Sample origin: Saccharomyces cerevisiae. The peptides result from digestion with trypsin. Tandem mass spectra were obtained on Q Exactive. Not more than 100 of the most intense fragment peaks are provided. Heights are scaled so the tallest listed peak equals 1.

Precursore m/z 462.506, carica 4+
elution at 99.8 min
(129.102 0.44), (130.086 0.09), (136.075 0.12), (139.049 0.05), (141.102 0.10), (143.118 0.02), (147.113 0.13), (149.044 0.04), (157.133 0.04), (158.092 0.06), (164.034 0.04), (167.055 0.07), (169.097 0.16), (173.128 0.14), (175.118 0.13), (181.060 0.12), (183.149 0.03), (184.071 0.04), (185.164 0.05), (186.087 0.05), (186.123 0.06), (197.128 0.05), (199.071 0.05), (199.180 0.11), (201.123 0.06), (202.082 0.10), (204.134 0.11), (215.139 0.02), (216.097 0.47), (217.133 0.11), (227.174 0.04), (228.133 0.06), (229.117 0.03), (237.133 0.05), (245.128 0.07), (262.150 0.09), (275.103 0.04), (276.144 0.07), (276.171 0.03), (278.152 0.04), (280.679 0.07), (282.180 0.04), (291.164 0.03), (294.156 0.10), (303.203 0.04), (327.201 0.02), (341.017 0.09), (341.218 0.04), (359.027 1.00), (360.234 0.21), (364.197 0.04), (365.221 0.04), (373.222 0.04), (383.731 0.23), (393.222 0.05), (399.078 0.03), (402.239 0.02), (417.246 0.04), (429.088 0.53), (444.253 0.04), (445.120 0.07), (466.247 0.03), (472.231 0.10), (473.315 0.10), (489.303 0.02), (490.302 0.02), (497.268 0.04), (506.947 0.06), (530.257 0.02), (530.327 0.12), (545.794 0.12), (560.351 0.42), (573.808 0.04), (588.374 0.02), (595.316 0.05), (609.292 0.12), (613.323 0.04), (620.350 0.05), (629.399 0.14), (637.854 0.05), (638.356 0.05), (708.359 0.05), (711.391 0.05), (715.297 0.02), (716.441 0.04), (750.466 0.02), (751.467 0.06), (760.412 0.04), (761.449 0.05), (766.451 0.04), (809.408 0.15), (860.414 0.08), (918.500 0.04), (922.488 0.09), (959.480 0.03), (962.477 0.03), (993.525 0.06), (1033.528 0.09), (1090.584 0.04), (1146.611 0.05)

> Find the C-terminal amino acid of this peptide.
R (arginine).

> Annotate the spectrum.
y1 = 175.12, y3 = 360.23, y4 = 473.32, y5 = 560.35, y5 2+ = 280.68, y7 = 716.44, y8 2+ = 402.24, y9 = 918.50, y10 = 1033.53, y11 = 1146.61, y11 2+ = 573.81, y12 2+ = 637.85, y13 2+ = 711.39, y14 3+ = 506.95, b2 = 216.10, y1-NH3 = 158.09, b2-NH3 = 199.07, internal PFK = 373.22, y12 2+ isotope = 638.36

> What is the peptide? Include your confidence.
SQIPFKIDDSGVSIGKR
P(correct): 99%

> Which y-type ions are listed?
y1, y3, y4, y5, y7, y8, y9, y10, y11, y12, y13 and y14.

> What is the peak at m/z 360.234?
m/z 360.234 is y3: the last 3 residues (GKR), charge 1+.

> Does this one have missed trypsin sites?
2 left uncut: after K6 and K16.

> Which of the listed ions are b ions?
b2.